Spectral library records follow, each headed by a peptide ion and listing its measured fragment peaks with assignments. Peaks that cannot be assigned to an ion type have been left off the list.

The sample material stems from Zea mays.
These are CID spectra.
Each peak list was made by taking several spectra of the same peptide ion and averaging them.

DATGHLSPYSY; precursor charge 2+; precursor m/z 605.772
251.095 6 y2-H2O
269.107 20 y2
288.115 2 b3
338.176 3 internal HLS
381.176 8 b8-H2O(2+)
390.180 10 b8(2+)
395.193 3 internal GHLS
409.211 4 internal TGHL
414.160 3 y3-H2O
432.170 4 y3
435.179 1 internal SPYS
454.197 11 a5
482.191 29 b5
511.210 8 y4-H2O
515.228 5 b10(2+)
529.220 19 y4
567.282 18 a6
577.262 4 b6-H2O
595.273 48 b6
596.759 10 prec-H2O(2+)
598.240 2 y5-H2O
599.250 1 y5-H2O isotope
616.252 5 y5
654.307 8 a7
664.295 27 b7-H2O
682.306 100 b7
761.349 7 b8-H2O
779.358 17 b8
866.401 2 y7
905.399 3 y8-H2O
914.424 21 a9
923.415 5 y8
924.406 4 b9-H2O
942.420 70 b9
1001.452 6 a10
1011.442 21 b10-H2O
1024.463 5 y9
1029.452 23 b10
Match probability: 99%